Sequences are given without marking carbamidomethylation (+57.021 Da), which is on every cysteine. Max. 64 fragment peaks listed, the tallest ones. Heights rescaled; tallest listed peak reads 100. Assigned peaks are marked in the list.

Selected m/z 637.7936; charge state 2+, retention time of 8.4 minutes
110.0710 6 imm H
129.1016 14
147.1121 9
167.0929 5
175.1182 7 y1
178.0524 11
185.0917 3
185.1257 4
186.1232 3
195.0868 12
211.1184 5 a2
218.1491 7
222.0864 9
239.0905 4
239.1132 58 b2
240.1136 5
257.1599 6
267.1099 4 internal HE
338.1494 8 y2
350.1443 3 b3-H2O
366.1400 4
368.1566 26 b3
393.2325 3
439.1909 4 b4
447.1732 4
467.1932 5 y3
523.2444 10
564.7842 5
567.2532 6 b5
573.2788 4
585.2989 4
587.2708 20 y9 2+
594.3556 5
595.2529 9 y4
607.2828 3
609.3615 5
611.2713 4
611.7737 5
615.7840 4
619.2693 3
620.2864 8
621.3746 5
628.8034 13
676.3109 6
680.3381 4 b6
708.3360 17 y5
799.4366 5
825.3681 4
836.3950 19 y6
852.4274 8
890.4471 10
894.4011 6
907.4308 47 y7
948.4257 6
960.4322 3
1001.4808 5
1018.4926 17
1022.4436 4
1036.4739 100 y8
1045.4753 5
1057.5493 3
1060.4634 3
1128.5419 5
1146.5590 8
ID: THEAQIQEM[Dioxidation]R
Match confidence: 0.90
Alternatives: none close
Molecular formula: C50H83N17O20S
Matched intensity: 55%
Cleavages seen: 9 of 9
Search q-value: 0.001
Source protein: Myosin-9 (MYH9, P35579)
Neutral mass: 1273.573 Da
Residues whose order the peaks leave open: none

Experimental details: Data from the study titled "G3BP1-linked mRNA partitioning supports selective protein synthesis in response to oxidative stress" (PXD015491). The sample comes from Homo sapiens. The sample: strain: PC-3; material: cells; extract: streptavidin pull-down of APEX-biotinylated proteins; silac mix: light empty-vector APEX control and heavy APEX-G3BP1. Peptides were produced with trypsin as the protease. Run on Orbitrap Fusion Lumos, fragmented with HCD.